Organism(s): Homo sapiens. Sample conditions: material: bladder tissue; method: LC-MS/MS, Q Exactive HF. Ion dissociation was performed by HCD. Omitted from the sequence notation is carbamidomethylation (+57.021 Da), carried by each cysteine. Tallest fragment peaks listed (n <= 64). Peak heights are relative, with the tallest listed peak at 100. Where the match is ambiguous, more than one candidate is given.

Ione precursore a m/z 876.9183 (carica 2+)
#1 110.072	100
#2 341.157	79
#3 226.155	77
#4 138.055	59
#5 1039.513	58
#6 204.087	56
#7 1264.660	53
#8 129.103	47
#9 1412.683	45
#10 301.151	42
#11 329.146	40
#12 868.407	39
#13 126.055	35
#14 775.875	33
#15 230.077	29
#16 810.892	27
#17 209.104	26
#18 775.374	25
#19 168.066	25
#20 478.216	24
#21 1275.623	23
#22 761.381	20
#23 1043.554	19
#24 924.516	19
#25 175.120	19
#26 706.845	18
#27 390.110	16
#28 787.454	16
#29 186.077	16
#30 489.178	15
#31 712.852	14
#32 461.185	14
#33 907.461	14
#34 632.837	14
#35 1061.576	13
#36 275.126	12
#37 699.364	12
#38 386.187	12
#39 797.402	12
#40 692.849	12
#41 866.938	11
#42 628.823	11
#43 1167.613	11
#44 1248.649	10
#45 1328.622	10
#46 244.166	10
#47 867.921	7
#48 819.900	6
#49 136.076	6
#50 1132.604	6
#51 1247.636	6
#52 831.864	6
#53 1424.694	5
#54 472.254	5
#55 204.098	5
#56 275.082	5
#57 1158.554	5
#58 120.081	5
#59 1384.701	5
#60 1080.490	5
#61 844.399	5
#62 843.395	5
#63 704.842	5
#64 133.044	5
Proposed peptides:
1) GGDVCPKPVFAFHHAN	99%
Molecular formula: C79H113N23O21S; Theoretical neutral mass: 1751.8202 Da; Precursor error: +1.0 ppm; Matched intensity: 64%; Backbone bonds with an ion: 11 of 15; From protein: Probable ATP-dependent RNA helicase DDX17 (DDX17, Q92841); Location: 162-177; Protein's organism: Homo sapiens; Stretches of unproven order: P8-V9, F10-F12
Assignments:
#1 110.072	100 H immonium
#2 341.157	79 y3
#3 226.155	77 internal PK
#4 138.055	59 ?
#5 1039.513	58 y9
#6 204.087	56 ?
#7 1264.660	53 y11
#8 129.103	47 ?
#9 1412.683	45 b13
#10 301.151	42 a4
#11 329.146	40 b4
#12 868.407	39 precursor-NH3 2+
#13 126.055	35 ?
#14 775.875	33 b14 2+ M+1
#15 230.077	29 b3
#16 810.892	27 b15 2+
#17 209.104	26 internal HA
#18 775.374	25 b14 2+
#19 168.066	25 ?
#20 478.216	24 y4
#21 1275.623	23 b12
#22 761.381	20 ?
#23 1043.554	19 ?
#24 924.516	19 ?
#25 175.120	19 ?
#26 706.845	18 b13 2+
#27 390.110	16 ?
#28 787.454	16 ?
#29 186.077	16 ?
#30 489.178	15 b5
#31 712.852	14 y12 2+
#32 461.185	14 y4-NH3
#33 907.461	14 ?
#34 632.837	14 y11 2+
#35 1061.576	13 ?
#36 275.126	12 internal HH
#37 699.364	12 internal PVFAFH
#38 386.187	12 internal CPK
#39 797.402	12 ?
#40 692.849	12 ?
#41 866.938	11 ?
#42 628.823	11 ?
#43 1167.613	11 y10
#44 1248.649	10 ?
#45 1328.622	10 ?
#46 244.166	10 ?
#47 867.921	7 precursor-H2O 2+
#48 819.900	6 y14 2+
#49 136.076	6 ?
#50 1132.604	6 ?
#51 1247.636	6 y11-NH3
#52 831.864	6 ?
#53 1424.694	5 y12
#54 472.254	5 ?
#55 204.098	5 y2
#56 275.082	5 ?
#57 1158.554	5 ?
#58 120.081	5 F immonium
#59 1384.701	5 ?
#60 1080.490	5 ?
#61 844.399	5 y7 M+1
#62 843.395	5 y7
#63 704.842	5 ?
#64 133.044	5 C(cam) immonium